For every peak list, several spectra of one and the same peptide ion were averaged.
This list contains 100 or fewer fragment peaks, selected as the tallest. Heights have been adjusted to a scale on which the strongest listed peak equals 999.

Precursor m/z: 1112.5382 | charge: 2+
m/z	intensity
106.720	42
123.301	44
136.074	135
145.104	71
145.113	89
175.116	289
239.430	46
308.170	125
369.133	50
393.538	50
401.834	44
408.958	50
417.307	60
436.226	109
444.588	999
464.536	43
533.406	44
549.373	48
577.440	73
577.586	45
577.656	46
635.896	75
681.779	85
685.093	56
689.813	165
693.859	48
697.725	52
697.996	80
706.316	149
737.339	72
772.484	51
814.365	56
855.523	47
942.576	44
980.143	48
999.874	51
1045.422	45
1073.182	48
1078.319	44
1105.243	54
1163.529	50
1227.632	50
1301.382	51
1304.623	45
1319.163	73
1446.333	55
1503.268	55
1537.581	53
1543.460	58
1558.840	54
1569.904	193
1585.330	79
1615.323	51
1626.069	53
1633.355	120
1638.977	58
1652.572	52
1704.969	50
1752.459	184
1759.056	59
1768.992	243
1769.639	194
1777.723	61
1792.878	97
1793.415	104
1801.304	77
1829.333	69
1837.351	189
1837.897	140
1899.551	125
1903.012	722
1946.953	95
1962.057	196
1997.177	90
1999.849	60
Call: (itraq4)-YQWDQGYFQQEIYRR (confidence 90%)
PTMs: an iTRAQ 4-plex tag on the N-terminus
Elemental formula: C100[13C]3H142N27[15N]O28
From protein: Photosystem II CP47 reaction center protein (psbB, P56777)
Location: 273-287
Species: Arabidopsis thaliana
Residues whose order the peaks leave open: W3-D4, Q5-R14
Peak labels:
136.074  Y immonium
145.113  tag ion
175.116  y1
308.170  b1
436.226  b2
737.339  b4

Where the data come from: Sampled organism(s): Arabidopsis thaliana. Fragmentation mode: HCD.